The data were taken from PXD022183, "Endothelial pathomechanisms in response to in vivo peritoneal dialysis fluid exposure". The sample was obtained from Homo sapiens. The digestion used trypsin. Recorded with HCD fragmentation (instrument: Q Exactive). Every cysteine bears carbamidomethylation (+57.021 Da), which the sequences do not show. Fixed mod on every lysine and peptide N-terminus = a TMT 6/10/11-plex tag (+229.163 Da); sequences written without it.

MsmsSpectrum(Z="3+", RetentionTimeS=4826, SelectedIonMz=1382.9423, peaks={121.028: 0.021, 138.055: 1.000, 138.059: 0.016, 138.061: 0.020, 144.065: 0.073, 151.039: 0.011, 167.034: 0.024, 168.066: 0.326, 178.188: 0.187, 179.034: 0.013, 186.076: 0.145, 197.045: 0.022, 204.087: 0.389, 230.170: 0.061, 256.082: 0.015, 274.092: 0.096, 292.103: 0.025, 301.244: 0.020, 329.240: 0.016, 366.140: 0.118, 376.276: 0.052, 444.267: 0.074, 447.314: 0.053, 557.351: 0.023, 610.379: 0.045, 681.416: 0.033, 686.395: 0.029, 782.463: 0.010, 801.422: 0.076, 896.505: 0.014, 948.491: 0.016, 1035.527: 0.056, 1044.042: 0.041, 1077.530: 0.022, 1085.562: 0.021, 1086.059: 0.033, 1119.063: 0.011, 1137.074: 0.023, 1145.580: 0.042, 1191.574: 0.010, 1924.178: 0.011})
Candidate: VDLEDFENNTAYAK with an N-glycan of about 2060 Da, composition not settled
Confidence: very likely, 90%
Neutral mass: 4145.805 Da
Fragment matches: 138.055 HexNAc fragment oxonium; 144.065 HexNAc fragment oxonium; 168.066 HexNAc-2H2O oxonium; 186.076 HexNAc-H2O oxonium; 204.087 HexNAc oxonium; 230.170 cleaved tag; 274.092 NeuAc-H2O oxonium; 292.103 NeuAc oxonium; 301.244 a1; 329.240 b1; 366.140 HexHexNAc oxonium; 376.276 y1; 444.267 b2; 447.314 y2; 557.351 b3; 610.379 y3; 681.416 y4; 686.395 b4; 782.463 y5; 801.422 b5; 896.505 y6; 948.491 b6; 1044.042 Y0++; 1077.530 b7; 1145.580 Y1++; 1191.574 b8